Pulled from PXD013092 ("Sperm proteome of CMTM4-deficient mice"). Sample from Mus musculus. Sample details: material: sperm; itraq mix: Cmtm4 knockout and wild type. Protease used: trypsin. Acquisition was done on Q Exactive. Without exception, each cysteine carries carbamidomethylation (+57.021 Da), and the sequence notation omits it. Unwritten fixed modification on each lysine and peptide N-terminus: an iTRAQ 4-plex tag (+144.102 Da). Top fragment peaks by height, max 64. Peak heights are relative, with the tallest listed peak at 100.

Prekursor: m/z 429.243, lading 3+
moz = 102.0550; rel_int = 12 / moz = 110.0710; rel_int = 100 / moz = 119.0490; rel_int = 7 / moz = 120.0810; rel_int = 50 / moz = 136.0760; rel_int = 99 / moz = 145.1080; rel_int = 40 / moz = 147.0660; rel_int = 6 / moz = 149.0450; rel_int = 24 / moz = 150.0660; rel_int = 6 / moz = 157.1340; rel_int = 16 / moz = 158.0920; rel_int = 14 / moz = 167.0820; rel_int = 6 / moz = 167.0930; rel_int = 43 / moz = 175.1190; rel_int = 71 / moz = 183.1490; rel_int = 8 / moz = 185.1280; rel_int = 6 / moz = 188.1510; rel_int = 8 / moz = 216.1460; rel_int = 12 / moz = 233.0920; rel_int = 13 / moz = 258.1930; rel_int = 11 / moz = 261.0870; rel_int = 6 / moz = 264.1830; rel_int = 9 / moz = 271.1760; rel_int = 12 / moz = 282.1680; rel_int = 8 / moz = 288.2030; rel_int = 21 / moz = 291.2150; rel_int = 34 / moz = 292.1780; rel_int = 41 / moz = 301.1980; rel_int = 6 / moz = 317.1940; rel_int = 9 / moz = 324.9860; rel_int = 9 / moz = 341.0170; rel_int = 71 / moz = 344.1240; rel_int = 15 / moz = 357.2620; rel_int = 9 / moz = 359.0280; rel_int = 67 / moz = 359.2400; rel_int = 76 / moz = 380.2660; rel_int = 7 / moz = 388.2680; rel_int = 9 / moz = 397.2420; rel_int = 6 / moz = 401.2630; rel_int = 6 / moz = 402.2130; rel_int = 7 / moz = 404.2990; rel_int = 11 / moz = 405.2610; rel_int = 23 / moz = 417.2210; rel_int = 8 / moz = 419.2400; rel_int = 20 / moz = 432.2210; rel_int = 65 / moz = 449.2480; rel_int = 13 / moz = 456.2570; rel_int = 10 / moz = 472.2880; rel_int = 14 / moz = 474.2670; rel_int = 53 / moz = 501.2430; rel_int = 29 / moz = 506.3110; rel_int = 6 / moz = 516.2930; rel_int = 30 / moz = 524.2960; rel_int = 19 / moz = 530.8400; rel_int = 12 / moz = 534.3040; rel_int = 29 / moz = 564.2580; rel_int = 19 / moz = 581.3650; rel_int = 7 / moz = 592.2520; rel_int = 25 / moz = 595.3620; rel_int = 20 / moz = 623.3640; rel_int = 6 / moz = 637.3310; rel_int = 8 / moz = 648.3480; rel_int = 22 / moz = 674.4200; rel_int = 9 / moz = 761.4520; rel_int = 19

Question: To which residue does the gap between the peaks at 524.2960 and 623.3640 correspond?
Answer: Taking the difference yields 99.0680, in agreement with valine (V), residue mass 99.0684.

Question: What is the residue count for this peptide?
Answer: Residues: 9.

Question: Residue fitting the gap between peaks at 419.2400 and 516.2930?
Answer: The spacing comes out at 97.0530. That corresponds to proline (P), residue mass 97.0528.

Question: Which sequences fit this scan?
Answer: HIEVFPPFR
Match probability: 98%

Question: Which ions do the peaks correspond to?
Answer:
immonium E	102.06
immonium H	110.07
immonium F	120.08
cleaved tag	145.11
y1-NH3	158.09
y1	175.12
b1	282.17
y3-NH3	402.21
y3	419.24
y4	516.29
b3	524.30
b4	623.36

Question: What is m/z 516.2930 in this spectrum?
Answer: The ion y4 accounts for m/z 516.2930: the last 4 residues (PPFR), charge 1+.